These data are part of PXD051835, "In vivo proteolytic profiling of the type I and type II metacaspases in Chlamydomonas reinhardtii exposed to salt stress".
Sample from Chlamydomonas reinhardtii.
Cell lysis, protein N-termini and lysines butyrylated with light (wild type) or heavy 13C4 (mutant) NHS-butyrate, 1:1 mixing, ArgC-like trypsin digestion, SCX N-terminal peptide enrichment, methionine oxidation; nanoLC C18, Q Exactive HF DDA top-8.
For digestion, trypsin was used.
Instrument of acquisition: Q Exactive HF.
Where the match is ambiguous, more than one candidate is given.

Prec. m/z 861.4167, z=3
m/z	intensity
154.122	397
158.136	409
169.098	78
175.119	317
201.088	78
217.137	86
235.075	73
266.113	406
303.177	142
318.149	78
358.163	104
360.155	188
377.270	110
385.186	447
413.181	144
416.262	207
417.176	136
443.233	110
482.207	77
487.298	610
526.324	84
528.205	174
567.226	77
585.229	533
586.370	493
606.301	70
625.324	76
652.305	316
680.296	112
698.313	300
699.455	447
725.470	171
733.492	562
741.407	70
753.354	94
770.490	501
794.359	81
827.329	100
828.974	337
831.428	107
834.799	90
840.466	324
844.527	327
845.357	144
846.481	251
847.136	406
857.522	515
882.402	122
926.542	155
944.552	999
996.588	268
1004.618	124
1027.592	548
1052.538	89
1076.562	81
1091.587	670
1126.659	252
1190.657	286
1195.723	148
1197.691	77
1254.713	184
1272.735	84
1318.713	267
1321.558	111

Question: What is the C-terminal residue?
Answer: Arginine [R].

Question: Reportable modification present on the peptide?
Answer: Yes, as follows: cyclisation to pyroglutamate on the N-terminus, oxidation on M8 and oxidation on M16.

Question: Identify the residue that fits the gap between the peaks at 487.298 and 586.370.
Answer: That is a gap of 99.072, so it matches valine (V) (residue mass 99.068).

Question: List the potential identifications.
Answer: [Gln->pyro-Glu]-QGPFDGLM[Oxidation]GFSQGAVM[Oxidation]SSALVALQR
Certainty: high, 99%

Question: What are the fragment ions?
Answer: 175.119 is y1, 235.075 is M[Oxidation]S internal, 266.113 is b3, 303.177 is y2, 318.149 is GLM[Oxidation] internal, 360.155 is PFD internal, 385.186 is a4, 413.181 is b4, 416.262 is y3, 417.176 is GPFD internal, 487.298 is y4, 528.205 is b5, 567.226 is b6-H2O, 585.229 is b6, 586.370 is y5, 680.296 is b7-H2O, 698.313 is b7, 699.455 is y6, 770.490 is y7, 827.329 is b8-H2O, 845.357 is b8, 857.522 is y8, 926.542 is y9-H2O, 944.552 is y9, 1027.592 is y10-CH4SO, 1091.587 is y10, 1126.659 is y11-CH4SO, 1190.657 is y11, 1197.691 is y12-CH4SO, 1254.713 is y13-CH4SO, 1318.713 is y13, 1321.558 is b13

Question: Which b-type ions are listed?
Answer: b3, b4, b5, b6, b7, b8 and b13.

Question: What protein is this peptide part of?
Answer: Serine hydrolase domain-containing protein (CHLRE_11g467682v5, A0A2K3D7P5), residues 110 to 134.

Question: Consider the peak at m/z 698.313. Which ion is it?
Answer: mz=698.313; ion=b7; description=the first 7 residues (QGPFDGL), charge 1+